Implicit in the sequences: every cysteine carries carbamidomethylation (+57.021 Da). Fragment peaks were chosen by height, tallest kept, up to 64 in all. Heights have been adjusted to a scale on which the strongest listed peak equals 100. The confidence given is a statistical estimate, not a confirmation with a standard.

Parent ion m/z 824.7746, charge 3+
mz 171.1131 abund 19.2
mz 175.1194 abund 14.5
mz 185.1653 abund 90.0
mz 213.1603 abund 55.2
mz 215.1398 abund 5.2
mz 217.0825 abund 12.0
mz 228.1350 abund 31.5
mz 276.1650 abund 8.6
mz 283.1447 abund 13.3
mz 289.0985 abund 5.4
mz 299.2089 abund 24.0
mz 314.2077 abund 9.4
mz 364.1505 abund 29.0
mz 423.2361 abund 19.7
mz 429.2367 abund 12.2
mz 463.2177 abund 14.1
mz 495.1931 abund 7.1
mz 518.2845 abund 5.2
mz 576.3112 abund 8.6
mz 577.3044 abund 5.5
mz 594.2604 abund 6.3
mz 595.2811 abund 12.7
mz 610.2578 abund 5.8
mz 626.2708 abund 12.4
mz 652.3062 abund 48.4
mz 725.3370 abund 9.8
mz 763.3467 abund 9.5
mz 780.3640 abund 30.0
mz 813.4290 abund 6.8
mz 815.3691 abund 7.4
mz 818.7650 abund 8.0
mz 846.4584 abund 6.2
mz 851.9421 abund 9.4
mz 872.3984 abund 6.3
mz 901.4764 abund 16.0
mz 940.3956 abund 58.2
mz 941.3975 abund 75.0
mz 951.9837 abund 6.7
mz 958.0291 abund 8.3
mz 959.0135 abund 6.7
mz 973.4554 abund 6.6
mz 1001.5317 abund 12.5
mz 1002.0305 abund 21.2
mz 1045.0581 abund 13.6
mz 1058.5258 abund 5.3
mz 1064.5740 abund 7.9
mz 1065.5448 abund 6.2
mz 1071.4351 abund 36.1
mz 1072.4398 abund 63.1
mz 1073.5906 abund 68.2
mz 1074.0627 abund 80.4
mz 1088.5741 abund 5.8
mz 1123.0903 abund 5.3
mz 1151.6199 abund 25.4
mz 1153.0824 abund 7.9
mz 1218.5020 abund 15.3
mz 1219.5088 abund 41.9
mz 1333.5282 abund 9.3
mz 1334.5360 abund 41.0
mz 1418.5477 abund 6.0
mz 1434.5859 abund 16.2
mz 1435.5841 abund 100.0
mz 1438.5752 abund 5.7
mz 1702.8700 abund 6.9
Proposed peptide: GLGVGSSLVEEDKLELAKELEEK [90%]
Mods: none
Elemental formula: C107H182N26O40
Bond coverage: 10 of 22
Source protein: Phosphoglycerate kinase (Esi_0151_0005, D8LFP9)
Position in protein: 278-300
Protein's organism: Ectocarpus siliculosus
Measured neutral mass: 2471.302 Da
Stretches of unproven order: G1-L2, V4-G5, E10-L14, E15-L16, A17-E19, L20-K23
Peak labels: 171.1131 (b2); 228.1350 (b3); 518.2845 (y4); 818.7650 (prec-H2O+++); 846.4584 (y7); 851.9421 (y14++); 901.4764 (y15++); 958.0291 (y16++); 1001.5317 (y17++); 1002.0305 (y17++ isotope); 1045.0581 (y18++); 1064.5740 (y19-H2O++); 1088.5741 (y9); 1123.0903 (y20++); 1151.6199 (y21++); 1702.8700 (y14)

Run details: organism=Ectocarpus siliculosus. The sample was digested using trypsin. Instrument: Q Exactive HF-X; fragmentation: HCD.